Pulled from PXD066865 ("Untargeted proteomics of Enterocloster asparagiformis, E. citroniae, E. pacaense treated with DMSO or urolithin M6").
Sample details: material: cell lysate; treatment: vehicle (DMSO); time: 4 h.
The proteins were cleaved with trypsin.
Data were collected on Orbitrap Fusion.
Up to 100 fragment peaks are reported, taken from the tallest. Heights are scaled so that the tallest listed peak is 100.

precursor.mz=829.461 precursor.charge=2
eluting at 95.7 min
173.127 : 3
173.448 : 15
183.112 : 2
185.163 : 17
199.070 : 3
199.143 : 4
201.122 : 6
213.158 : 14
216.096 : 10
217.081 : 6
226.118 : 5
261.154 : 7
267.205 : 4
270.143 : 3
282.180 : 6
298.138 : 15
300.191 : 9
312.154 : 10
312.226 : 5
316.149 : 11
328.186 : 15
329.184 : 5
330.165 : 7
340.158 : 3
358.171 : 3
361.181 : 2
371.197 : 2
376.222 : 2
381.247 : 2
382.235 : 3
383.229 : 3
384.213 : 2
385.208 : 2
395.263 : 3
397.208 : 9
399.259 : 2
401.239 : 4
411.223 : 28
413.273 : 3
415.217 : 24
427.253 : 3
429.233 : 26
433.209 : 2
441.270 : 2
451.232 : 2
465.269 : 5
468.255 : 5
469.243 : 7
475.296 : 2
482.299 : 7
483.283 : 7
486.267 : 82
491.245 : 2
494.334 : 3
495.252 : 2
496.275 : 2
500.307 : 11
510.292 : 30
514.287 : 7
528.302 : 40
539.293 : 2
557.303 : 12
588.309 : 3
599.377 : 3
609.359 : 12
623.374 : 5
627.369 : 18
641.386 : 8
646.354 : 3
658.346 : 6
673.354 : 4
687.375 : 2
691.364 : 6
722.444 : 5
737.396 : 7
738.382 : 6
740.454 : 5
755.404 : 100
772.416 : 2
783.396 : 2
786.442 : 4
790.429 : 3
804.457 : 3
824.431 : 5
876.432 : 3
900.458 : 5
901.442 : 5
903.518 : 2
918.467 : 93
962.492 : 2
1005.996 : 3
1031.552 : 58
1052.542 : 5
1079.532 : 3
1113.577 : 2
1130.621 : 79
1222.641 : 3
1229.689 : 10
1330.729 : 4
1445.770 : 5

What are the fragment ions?
internal TV-CO at 173.127, internal TV-H2O at 183.112, a2 at 185.163, internal DT-H2O at 199.070, internal VV at 199.143, internal TV at 201.122, b2 at 213.158, internal DT at 217.081, internal PQ at 226.118, y2 at 261.154, internal PTA at 270.143, internal DTV-H2O at 298.138, a3 at 300.191, internal LDT-H2O at 312.154, internal VVI at 312.226, internal DTV at 316.149, b3 at 328.186, internal LDT at 330.165, internal VIY at 376.222, a4 at 401.239, b4-H2O at 411.223, internal TVVI at 413.273, internal DTVV at 415.217, b4 at 429.233, internal YPTA at 433.209, y4-H2O at 468.255, y4-NH3 at 469.243, y4 at 486.267, internal PTAPQ at 495.252, a5 at 500.307, b5-H2O at 510.292, b5 at 528.302, y5 at 557.303, a6 at 599.377, b6-H2O at 609.359, b6 at 627.369, y6 at 658.346, b7-H2O at 722.444, y7-H2O at 737.396, y7-NH3 at 738.382, b7 at 740.454, y7 at 755.404, y8-H2O at 900.458, y8-NH3 at 901.442, b8 at 903.518, y8 at 918.467, y9 at 1031.552, y10 at 1130.621, y11 at 1229.689, y12 at 1330.729, y13 at 1445.770

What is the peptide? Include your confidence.
VLDTVVIYPTAPQNK (confidence 99%)
Apparently also in the isolation window: SQIFSTAADNQTAVDIHVVQGER [z=3] - b2 at 216.096, b3 at 329.184, y3 at 361.181, y5 at 588.309, y6 at 687.375, y7 at 824.431, y9 at 1052.542